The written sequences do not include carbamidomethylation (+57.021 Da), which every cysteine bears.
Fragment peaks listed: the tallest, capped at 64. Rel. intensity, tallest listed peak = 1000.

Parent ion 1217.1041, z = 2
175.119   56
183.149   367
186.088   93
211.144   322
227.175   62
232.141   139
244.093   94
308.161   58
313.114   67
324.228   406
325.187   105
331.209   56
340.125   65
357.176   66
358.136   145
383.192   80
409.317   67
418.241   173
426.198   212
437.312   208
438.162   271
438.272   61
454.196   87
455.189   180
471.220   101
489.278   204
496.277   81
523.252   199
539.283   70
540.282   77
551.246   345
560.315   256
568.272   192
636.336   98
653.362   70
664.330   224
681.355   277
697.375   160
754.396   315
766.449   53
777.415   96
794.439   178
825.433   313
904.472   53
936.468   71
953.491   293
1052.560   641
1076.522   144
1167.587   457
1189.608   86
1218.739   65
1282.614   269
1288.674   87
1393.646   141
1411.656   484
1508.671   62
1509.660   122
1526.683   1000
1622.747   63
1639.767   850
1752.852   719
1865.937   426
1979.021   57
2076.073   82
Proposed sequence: GDANPILLIDEDDVQAGHAASVGR
Posterior probability: 99%
Mass error: +0.2 ppm
Explained intensity: 87%
Bonds covered: 21 of 23
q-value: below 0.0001
Observed mass: 2432.194 Da
Order taken from the database: G1-A3
Labelled peaks: 1526.683 y15 | 1639.767 y16 | 1752.852 y17 | 1052.560 y11 | 1411.656 y14 | 1167.587 y12 | 1865.937 y18 | 324.228 int. PIL | 183.149 int. PI-CO | 551.246 b6-NH3 | 211.144 int. PI | 754.396 y8 | 825.433 y9 | 953.491 y10 | 681.355 b7 | 438.162 b5-NH3 | 1282.614 y13 | 560.315 y6 | 664.330 b7-NH3 | 437.312 int. PILL | 489.278 y5 | 568.272 b6 | 455.189 b5 | 794.439 b8 | 418.241 y4 | 697.375 y7 | 358.136 b4 | 1393.646 y14-H2O | 232.141 y2 | 1509.660 y15-NH3 | 325.187 int. NPI | 777.415 b8-NH3 | 244.093 b3 | 186.088 int. AN | 2076.073 y20 | 936.468 y10-NH3 | 653.362 a7 | 340.125 b4-H2O | 1622.747 y16-NH3 | 227.175 int. IL | 1508.671 y15-H2O | 438.272 int. NPIL | 1979.021 y19 | 175.119 y1 | 331.209 y3 | 766.449 a8

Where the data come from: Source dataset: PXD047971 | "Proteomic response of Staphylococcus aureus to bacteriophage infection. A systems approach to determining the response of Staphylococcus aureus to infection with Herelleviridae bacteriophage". Taxonomy: Staphylococcus aureus. The peptides result from digestion with trypsin. Mass spectrometer used: Q Exactive HF.